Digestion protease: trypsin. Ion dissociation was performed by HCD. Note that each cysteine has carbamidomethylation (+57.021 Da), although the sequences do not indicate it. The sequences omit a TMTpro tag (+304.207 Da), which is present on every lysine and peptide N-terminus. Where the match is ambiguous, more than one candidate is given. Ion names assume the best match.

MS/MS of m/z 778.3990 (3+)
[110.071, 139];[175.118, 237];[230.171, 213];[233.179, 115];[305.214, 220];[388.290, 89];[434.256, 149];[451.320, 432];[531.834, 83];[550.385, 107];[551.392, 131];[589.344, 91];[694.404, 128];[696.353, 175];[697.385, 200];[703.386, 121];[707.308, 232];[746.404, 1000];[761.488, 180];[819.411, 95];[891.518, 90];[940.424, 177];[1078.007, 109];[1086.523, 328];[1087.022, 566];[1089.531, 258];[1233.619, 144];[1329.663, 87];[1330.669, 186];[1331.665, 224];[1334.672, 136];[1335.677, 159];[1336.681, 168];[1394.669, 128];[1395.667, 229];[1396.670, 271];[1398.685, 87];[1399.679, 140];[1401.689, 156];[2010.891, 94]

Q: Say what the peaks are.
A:
ion	m/z
y1	451.320
intact tag	305.214
y9++	697.385
b5	940.424
b3	696.353
b1	434.256
y3	694.404
y11++	819.411
y7++	589.344
y6++	531.834

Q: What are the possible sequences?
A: EFDEDSEDRLVNEK (prob. 99%)

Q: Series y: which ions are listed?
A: y1, y3, y6, y7, y9 and y11.

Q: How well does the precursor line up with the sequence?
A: The expected m/z is 778.3966, making the error +3.1 ppm.

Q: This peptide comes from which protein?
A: Septin-9 (SEPTIN9, Q9UHD8), residues 477 to 490.